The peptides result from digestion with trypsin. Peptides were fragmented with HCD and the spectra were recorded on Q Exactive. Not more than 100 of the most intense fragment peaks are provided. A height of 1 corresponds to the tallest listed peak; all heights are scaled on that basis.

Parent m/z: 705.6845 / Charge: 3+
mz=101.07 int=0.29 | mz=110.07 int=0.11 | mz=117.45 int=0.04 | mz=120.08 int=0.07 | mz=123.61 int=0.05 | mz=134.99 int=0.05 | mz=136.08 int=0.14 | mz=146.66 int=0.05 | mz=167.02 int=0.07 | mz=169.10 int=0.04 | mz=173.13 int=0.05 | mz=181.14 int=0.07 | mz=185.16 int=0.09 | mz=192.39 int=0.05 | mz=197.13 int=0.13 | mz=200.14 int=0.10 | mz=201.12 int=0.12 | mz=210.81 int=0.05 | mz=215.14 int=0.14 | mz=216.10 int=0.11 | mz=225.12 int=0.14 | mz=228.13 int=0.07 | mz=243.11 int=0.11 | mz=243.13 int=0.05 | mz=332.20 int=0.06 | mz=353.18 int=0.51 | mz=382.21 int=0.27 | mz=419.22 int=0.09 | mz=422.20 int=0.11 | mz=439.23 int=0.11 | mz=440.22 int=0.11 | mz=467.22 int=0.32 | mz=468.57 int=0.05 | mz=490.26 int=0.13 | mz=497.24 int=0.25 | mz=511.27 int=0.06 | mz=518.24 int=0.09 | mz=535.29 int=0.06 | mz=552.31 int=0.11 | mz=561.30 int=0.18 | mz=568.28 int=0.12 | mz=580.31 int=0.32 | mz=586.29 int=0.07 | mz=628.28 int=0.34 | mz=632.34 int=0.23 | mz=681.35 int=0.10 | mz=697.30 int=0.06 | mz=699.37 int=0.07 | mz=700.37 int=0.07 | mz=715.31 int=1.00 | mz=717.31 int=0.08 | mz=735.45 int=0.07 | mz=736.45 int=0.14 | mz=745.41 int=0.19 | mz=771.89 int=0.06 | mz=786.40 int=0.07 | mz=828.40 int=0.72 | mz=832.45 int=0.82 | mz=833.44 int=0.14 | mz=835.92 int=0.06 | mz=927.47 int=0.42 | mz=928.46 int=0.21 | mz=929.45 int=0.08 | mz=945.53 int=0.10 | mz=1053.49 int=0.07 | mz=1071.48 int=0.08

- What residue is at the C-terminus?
  Residue: arginine (R).

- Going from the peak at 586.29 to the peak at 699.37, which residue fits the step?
  It works out to 113.08, which fits leucine or isoleucine (L/I) (residue mass 113.08).

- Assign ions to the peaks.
  181.14 y1 +R[+6.0201], 382.21 y3 +NS, 497.24 y4 +D, 628.28 y5 +M, 715.31 y6 +S, 828.40 y7 +L, 927.47 y8 +V, 243.13 b2 +EL, 586.29 b5 +QSQ, 699.37 b6 +I, 786.40 b7 +S, 697.30 y6-H2O, 225.12 b2-H2O, 353.18 b3-H2O, 440.22 b4-H2O, 568.28 b5-H2O, 215.14 a2, 173.13 int(IS-CO), 201.12 int(IS), 216.10 int(QS), 101.07 immonium Q

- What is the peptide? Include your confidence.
  ELQSQISDTSVVLSMDNSR[+6.0201] 99%

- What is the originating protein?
  Keratin, type II cytoskeletal 7 (KRT7, P08729), residues 235 to 253; number of other genes with the same peptide: 1.

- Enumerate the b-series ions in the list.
  b2, b5, b6 and b7.

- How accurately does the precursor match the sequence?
  Expected m/z 705.6825; deviation +2.8 ppm.